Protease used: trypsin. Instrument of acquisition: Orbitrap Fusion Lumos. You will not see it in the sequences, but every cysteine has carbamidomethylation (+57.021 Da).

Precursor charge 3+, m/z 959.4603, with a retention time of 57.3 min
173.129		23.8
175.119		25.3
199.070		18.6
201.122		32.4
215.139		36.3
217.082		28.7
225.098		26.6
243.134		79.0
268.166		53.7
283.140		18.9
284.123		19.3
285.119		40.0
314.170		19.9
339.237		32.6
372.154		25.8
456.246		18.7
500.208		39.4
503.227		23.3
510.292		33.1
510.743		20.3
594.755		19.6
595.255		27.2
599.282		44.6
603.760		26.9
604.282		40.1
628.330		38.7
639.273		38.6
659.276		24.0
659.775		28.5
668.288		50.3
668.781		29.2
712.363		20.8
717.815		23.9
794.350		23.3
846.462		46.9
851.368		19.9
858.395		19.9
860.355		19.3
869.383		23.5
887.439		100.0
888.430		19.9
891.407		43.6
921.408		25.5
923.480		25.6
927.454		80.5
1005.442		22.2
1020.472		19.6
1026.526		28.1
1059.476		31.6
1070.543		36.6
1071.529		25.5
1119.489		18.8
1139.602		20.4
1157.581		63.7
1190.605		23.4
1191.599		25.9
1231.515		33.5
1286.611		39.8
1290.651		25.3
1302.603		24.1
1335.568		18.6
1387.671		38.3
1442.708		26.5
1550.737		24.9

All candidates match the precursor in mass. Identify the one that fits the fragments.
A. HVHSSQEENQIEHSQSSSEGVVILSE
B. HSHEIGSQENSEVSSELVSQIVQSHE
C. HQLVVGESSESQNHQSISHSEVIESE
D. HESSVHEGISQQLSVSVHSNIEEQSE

Chosen: B (HSHEIGSQENSEVSSELVSQIVQSHE). Matched b and y fragment ions: 0 for A, 19 for B, 0 for C and 0 for D.

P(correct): 90%
Explained peaks:
mz,ion
225.098,b2
285.119,y2
372.154,y3
500.208,y4
503.227,b9++
594.755,b11-H2O++
595.255,b11-NH3++
599.282,y5
603.760,b11++
604.282,b5
659.276,b12-H2O++
659.775,b12-NH3++
668.288,b12++
712.363,y6
717.815,b13++
858.395,b8-H2O
860.355,b16-H2O++
869.383,b16++
927.454,y8
1005.442,b9
1026.526,y9
1119.489,b10
1139.602,y10
1335.568,b12
1442.708,y13